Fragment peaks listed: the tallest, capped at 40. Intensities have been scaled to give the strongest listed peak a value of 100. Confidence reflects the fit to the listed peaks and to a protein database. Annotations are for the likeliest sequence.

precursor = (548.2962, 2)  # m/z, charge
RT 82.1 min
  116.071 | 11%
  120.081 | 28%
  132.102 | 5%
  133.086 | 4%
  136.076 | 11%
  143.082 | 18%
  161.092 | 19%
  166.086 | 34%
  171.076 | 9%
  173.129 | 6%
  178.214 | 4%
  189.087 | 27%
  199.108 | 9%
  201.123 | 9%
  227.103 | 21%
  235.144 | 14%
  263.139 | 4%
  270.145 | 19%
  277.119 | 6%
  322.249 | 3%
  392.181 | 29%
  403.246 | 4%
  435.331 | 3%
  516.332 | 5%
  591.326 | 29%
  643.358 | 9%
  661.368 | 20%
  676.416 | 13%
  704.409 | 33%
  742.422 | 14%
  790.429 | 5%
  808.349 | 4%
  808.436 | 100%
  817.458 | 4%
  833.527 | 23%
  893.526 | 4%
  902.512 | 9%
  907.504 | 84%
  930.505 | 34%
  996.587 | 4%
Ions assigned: Imm-F 120.081, a2 161.092, y1 166.086, b2-H2O 171.076, internal TV-CO 173.129, b2 189.087, internal PE-CO 199.108, internal TV 201.123, internal PE 227.103, b3-H2O 270.145, y2-H2O 277.119, y3 392.181, internal VFR 403.246, internal VFRI 516.332, b5 591.326, y5-H2O 643.358, y5 661.368, a6 676.416, b6 704.409, y6-H2O 790.429, y6 808.436, a8 902.512, y7 907.504, b8 930.505
Call: STVFRIPEF (99%)
Modified residues: none | Monoisotopic mass: 1094.5760 Da | Error: +1.6 ppm | Intensity explained: 81% | Backbone bonds with an ion: 6 of 8 | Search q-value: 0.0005 | Neutral mass: 1094.578 Da | Order not fixed by the main ion series: S1-T2, P7-E8

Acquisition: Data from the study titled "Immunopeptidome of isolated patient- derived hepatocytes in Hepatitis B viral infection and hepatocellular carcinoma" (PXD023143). The sample under study is from Homo sapiens. Experimental condition: extract: HLA-I bound peptides (immunoprecipitation). No protease digestion was performed before the peptides were measured. Acquisition details: instrument Orbitrap Fusion Lumos, fragmentation HCD.